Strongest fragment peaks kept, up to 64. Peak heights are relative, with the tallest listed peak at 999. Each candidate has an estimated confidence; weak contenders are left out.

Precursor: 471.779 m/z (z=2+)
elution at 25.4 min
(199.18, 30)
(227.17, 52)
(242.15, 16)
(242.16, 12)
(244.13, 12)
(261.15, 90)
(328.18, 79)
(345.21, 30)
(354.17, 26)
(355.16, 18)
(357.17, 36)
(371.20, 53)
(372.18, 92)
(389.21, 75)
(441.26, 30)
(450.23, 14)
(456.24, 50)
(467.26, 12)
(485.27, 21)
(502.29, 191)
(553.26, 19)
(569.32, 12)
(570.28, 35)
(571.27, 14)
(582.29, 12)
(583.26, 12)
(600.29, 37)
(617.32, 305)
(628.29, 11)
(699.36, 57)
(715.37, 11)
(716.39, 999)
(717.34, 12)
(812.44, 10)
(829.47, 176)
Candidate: IIVDLQNK
Match confidence: secure, 99%
Molecular formula: C42H75N11O13
Bonds covered: 6 of 7
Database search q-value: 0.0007
Protein: Laccase BP76 (A0A0S3AND7)
Protein positions: 122-129
Precursor neutral mass: 941.543 Da
Order taken from the database: N7-K8
Annotated peaks:
(199.18, 30) (n/a)
(227.17, 52) (b2)
(242.15, 16) (internal LQ)
(242.16, 12) (n/a)
(244.13, 12) (y2-NH3)
(261.15, 90) (y2)
(328.18, 79) (internal IVD)
(345.21, 30) (n/a)
(354.17, 26) (n/a)
(355.16, 18) (n/a)
(357.17, 36) (internal DLQ)
(371.20, 53) (y3-H2O)
(372.18, 92) (y3-NH3)
(389.21, 75) (y3)
(441.26, 30) (b4)
(450.23, 14) (n/a)
(456.24, 50) (internal VDLQ)
(467.26, 12) (n/a)
(485.27, 21) (y4-NH3)
(502.29, 191) (y4)
(553.26, 19) (n/a)
(569.32, 12) (n/a)
(570.28, 35) (n/a)
(571.27, 14) (n/a)
(582.29, 12) (n/a)
(583.26, 12) (n/a)
(600.29, 37) (y5-NH3)
(617.32, 305) (y5)
(628.29, 11) (n/a)
(699.36, 57) (y6-NH3)
(715.37, 11) (n/a)
(716.39, 999) (y6)
(717.34, 12) (n/a)
(812.44, 10) (y7-NH3)
(829.47, 176) (y7)

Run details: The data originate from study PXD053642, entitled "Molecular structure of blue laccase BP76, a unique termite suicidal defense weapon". organism=Neocapritermes taracua. The sample: material: purified blue laccase BP76 protein; extract: LysC and trypsin digest. enzyme=trypsin. Instrument = timsTOF SCP.